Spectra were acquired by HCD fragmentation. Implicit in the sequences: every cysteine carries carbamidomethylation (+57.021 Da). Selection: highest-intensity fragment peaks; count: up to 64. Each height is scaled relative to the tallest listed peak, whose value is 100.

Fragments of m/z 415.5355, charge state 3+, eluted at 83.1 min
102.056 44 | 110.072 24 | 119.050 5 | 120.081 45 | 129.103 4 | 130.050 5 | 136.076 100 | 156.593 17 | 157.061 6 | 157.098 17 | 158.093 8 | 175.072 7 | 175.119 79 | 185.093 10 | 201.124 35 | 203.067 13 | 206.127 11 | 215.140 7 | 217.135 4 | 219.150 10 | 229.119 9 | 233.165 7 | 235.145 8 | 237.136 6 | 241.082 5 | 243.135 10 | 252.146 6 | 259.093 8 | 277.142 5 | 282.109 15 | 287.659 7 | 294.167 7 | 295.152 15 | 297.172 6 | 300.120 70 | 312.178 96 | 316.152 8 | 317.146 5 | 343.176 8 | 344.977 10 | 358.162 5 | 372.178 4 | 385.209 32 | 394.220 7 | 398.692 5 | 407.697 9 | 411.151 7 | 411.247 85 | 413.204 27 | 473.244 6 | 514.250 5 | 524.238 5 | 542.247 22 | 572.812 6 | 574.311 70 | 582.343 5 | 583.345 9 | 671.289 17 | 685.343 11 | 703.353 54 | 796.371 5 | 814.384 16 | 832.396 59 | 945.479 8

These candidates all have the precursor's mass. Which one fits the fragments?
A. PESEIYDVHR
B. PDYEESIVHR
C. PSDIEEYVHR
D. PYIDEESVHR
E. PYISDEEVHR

Answer: C
Matches (b and y ions) = 5 for A, 5 for B, 16 for C, 5 for D and 5 for E.

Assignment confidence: high, 99%
Identified fragments:
m/z 102.056: immonium E
m/z 110.072: immonium H
m/z 136.076: immonium Y
m/z 156.593: y2^2
m/z 157.098: a2
m/z 158.093: y1-NH3
m/z 175.072: SD-CO internal
m/z 175.119: y1
m/z 185.093: b2
m/z 201.124: DI-CO internal
m/z 203.067: SD internal
m/z 206.127: y3^2
m/z 215.140: IE-CO internal
m/z 229.119: DI internal
m/z 237.136: VH internal
m/z 241.082: EE-H2O internal
m/z 243.135: IE internal
m/z 259.093: EE internal
m/z 282.109: b3-H2O
m/z 287.659: y4^2
m/z 294.167: y2-H2O
m/z 295.152: y2-NH3
m/z 300.120: b3
m/z 312.178: y2
m/z 316.152: SDI internal
m/z 343.176: y5-H2O^2
m/z 358.162: DIE internal
m/z 372.178: IEE internal
m/z 385.209: a4
m/z 394.220: y3-NH3
m/z 407.697: y6-H2O^2
m/z 411.247: y3
m/z 413.204: b4
m/z 473.244: y7^2
m/z 514.250: a5
m/z 524.238: b5-H2O
m/z 542.247: b5
m/z 574.311: y4
m/z 671.289: b6
m/z 685.343: y5-H2O
m/z 703.353: y5
m/z 814.384: y6-H2O
m/z 832.396: y6
m/z 945.479: y7